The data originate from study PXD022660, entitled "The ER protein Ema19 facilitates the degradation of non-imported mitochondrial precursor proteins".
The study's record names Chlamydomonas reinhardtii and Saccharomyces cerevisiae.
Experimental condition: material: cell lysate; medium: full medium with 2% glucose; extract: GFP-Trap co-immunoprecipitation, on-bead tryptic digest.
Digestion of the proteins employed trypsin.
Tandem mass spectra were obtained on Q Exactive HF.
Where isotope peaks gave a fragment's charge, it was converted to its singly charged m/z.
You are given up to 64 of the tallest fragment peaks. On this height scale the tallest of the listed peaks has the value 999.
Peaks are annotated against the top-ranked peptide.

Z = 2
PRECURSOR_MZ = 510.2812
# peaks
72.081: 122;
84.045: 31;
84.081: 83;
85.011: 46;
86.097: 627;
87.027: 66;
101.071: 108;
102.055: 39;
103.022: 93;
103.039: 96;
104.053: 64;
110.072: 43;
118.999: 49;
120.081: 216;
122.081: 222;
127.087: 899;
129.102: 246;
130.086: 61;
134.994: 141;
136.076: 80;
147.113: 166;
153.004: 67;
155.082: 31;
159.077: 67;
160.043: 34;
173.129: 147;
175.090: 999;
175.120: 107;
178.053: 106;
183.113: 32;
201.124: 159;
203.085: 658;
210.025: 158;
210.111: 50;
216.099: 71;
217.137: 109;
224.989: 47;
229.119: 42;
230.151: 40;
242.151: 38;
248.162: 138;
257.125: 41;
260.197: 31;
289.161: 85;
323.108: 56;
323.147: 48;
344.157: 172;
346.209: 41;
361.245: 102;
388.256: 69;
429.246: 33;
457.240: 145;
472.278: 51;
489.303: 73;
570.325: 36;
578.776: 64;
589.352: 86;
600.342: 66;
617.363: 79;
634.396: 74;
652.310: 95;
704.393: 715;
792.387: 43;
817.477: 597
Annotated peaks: a2 175.09, y6 704.39, b2 203.09, imm L/I 86.10, y7 817.48, y1-H2O 129.10, internal SQQ 344.16, y1 147.11, internal LS 201.12, internal LS-CO 173.13, internal LSQQ 457.24, y2 248.16, imm Q 101.07, y3 361.25, imm K-NH3 84.08, y5 617.36, y4 489.30, internal SQ 216.10, y5-NH3 600.34, imm M 104.05, y1-NH3 130.09, y4-NH3 472.28, internal QQ 257.13, y2-H2O 230.15, internal QI 242.15, internal LS-H2O 183.11, imm Q-NH3 84.05
Match: AMLSQQITK - 0.99
Modified residues: none
Calculated monoisotopic mass: 1018.5481 Da
Bonds covered: 7 of 8
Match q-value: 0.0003
From protein: V-type proton ATPase subunit E (VMA4, P22203)
Neutral mass: 1018.548 Da
Stretches of unproven order: A1-M2